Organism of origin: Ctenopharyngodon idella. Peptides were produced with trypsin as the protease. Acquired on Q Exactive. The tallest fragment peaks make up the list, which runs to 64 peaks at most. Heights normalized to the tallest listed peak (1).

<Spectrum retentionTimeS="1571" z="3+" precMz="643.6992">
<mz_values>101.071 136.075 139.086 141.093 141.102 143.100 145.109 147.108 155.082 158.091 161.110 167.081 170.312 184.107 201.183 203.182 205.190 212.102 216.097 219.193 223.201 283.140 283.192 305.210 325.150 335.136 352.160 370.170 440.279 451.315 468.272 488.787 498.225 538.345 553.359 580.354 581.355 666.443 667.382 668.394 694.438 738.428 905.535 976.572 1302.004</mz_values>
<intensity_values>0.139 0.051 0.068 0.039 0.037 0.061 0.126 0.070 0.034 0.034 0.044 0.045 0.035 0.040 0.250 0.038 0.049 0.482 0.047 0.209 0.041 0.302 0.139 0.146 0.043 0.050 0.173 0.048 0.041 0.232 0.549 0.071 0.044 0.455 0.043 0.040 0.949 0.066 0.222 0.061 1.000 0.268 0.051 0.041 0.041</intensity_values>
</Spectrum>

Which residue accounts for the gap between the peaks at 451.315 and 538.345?
Peak-to-peak difference 87.030; matches serine (S), residue mass 87.032.

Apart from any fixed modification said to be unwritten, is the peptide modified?
Yes, it has an iTRAQ 8-plex tag on the N-terminus and an iTRAQ 8-plex tag on K12.

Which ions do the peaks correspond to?
451.32 → y(1)
538.35 → y(2)
667.38 → y(3)
738.43 → y(4)
468.27 → b(1)
581.36 → b(2)
694.44 → b(3)
905.54 → b(5)
976.57 → b(6)
440.28 → a(1)
553.36 → a(2)
666.44 → a(3)
184.11 → internal-PN-CO
212.10 → internal-PN
216.10 → internal-SQ
283.14 → internal-PNA
370.17 → internal-PNAS
498.23 → internal-PNASQ
101.07 → immonium Q
136.08 → immonium Y
305.21 → tag ion

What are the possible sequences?
(itraq8)-YLIPNASQAESK(itraq8) (near certain)

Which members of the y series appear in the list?
y1, y2, y3 and y4.

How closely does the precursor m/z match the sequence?
Since the calculated m/z is 643.7016, the error works out to -3.7 ppm.